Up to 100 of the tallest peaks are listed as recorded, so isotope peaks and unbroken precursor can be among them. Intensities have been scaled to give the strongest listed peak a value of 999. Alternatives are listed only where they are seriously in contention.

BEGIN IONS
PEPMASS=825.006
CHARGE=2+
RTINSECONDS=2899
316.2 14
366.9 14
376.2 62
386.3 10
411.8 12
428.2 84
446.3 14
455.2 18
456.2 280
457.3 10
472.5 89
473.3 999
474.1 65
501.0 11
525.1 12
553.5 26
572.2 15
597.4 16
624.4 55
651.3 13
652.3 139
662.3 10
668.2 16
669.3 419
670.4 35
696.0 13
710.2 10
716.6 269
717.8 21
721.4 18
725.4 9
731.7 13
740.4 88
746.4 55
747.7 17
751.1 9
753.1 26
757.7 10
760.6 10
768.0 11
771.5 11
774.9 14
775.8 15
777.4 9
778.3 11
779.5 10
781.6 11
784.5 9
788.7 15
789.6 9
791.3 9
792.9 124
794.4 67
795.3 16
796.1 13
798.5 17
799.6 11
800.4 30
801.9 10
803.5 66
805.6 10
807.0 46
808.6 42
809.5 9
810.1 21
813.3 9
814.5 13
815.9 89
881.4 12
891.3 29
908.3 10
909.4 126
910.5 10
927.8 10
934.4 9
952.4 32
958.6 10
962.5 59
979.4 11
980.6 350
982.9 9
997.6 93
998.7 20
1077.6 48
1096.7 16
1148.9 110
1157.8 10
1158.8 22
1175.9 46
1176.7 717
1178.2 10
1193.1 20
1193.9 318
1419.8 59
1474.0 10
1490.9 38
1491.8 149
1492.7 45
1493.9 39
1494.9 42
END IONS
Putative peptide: [TMT6plex]-PEPVK[Acetyl]SAPVPK[TMT6plex]
Match confidence: very high, 98%
Modified residues: a TMT 6/10/11-plex tag on the N-terminus, acetylation on K5 and a TMT 6/10/11-plex tag on K11; Theoretical neutral mass: 1647.9965 Da; Explained intensity: 68%; Cleavages seen: 7 of 10; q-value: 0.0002; Protein's organism: Homo sapiens; Precursor neutral mass: 1647.997 Da
Fragment annotation:
y(1): 376.2
a(2): 428.2
b(2): 456.2
b(2) isotope: 457.3
y(2): 473.3
y(2) isotope: 474.1
a(4): 624.4
b(4): 652.3
y(4): 669.3
y(4) isotope: 670.4
y(5): 740.4
a(5): 794.4
prec-18^2: 815.9
b(6)-18: 891.3
b(6): 909.4
b(6) isotope: 910.5
a(7): 952.4
b(7)-18: 962.5
b(7): 980.6
y(7): 997.6
y(7) isotope: 998.7
b(8): 1077.6
b(9)-18: 1158.8
b(9): 1176.7
y(9): 1193.9

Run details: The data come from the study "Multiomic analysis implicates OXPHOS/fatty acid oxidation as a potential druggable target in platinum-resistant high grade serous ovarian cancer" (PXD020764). Sample from Homo sapiens. Cell lysates digested, acetyl-lysine peptides enriched with an antibody, TMT-10plex labelled with a pooled bridge channel, analysed by LC-MS/MS on an Orbitrap Fusion. Recorded for this sample: material: cells; health: high grade serous ovarian cancer; extract: acetyl-lysine peptide enrichment (acetylome); multiplexed conditions: cell line pairs (platinum-sensitive and resistant), carboplatin 8 h, 24 h or vehicle, plus bridge channel. For digestion, trypsin was used. Acquired on Orbitrap Fusion with CID. The fragment scans are low resolution (about ±0.5 m/z).